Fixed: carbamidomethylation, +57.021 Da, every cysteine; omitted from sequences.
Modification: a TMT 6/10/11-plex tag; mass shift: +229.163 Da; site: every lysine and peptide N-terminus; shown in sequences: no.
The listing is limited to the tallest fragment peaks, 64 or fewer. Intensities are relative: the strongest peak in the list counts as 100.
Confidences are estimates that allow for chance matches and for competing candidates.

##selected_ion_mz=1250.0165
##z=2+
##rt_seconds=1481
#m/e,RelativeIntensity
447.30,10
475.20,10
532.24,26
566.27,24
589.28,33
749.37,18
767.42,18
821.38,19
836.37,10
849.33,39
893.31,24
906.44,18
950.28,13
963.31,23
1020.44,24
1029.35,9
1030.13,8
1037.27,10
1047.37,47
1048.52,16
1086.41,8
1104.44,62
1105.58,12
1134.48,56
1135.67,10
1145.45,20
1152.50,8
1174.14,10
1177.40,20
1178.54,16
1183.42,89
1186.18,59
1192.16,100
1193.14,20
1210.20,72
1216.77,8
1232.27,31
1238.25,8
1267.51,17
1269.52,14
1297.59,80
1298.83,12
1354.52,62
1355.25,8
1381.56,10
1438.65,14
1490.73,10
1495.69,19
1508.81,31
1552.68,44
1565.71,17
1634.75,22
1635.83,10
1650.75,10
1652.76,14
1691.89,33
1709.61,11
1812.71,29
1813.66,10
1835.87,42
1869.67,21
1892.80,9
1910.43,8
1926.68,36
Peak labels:
- 566.27: y_6
- 1145.45: y_13
- 1813.66: y_20
- 475.20: b_2
- 532.24: b_3
- 589.28: b_4
- 849.33: b_6
- 906.44: b_7
- 963.31: b_8
- 1020.44: b_9
- 1134.48: b_10
- 1297.59: b_11
- 1354.52: b_12
- 1508.81: b_14
- 1565.71: b_15
- 1652.76: b_16
- 1709.61: b_17
- 749.37: y_9-98
- 836.37: y_10-98
- 893.31: y_11-98
- 950.28: y_12-98
- 1047.37: y_13-98
- 1104.44: y_14-98
- 1267.51: y_15-98
- 1381.56: y_16-98
- 1438.65: y_17-98
- 1495.69: y_18-98
- 1552.68: y_19-98
- 1812.71: y_21-98
- 1869.67: y_22-98
- 1926.68: y_23-98
- 1029.35: y_24-98(2+)
- 1490.73: b_14-18
- 1634.75: b_16-18
- 1835.87: b_19-98
- 1892.80: b_20-98
- 447.30: a_2
- 821.38: a_6
- 1269.52: a_11
- 1048.52: y_13-98 M+1
- 1105.58: y_14-98 M+1
- 1135.67: b_10 M+1
- 1635.83: b_16-18 M+1
ID: NMGGPYGGGNYGPGGSGGS[Phospho]GGYGGR - strong, 85%; alternatively NMGGPYGGGNYGPGGS[Phospho]GGSGGYGGR - very weak, 10%
Positional isomers that this scan does not fully resolve.
Chemical formula: C98[13C]4H149N31[15N]O38PS | Explained intensity: 65% | Bonds covered: 16 of 24 | Species: Homo sapiens | Order taken from the database: N1-M2, P13-G14, G18-S19, G20-R25

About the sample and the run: The sample was prepared from Homo sapiens. Conditions of this sample: strain: HEK293T; material: cells; extract: phosphopeptide enrichment (Fe-NTA); fraction: 4. Proteins were subjected to digestion with trypsin. Spectra were acquired by CID fragmentation; the instrument was Orbitrap Fusion Lumos. Low-resolution MS/MS; allow 0.5 m/z on fragment masses.